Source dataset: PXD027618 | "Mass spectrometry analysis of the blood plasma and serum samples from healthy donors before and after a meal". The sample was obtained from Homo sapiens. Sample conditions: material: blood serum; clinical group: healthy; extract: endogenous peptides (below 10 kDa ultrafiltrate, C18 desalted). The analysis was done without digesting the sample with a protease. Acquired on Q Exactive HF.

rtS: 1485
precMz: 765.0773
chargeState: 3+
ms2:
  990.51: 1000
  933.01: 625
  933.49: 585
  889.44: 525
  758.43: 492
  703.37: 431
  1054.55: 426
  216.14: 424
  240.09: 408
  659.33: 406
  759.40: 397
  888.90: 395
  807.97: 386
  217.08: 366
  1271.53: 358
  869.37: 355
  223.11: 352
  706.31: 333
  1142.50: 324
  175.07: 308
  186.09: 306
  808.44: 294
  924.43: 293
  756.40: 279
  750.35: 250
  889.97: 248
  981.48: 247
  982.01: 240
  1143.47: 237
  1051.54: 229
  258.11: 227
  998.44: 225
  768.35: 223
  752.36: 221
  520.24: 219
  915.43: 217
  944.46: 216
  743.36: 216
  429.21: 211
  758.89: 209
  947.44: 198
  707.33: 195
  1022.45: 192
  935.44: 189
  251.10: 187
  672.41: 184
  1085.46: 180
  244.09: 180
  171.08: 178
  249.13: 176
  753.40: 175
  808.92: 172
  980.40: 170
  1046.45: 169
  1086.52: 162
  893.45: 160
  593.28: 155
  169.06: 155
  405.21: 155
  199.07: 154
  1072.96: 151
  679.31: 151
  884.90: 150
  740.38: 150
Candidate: GQKDSYVGDEAQSKRGILTLK (90%)
Chemical formula: C98H165N29O34; Precursor mass error: +1.2 ppm; Intensity explained: 23%; Backbone bonds with an ion: 6 of 20; Measured neutral mass: 2292.210 Da
Assignments: y_18++ at 990.51 | y_17++ at 933.01 | y_14++ at 758.43 | prec-NH3+++ at 759.40 | y_15++ at 807.97 | b_2 at 186.09 | y_18-NH3++ at 982.01 | b_4 at 429.21 | y_12++ at 672.41 | b_2-NH3 at 169.06 | b_6 at 679.31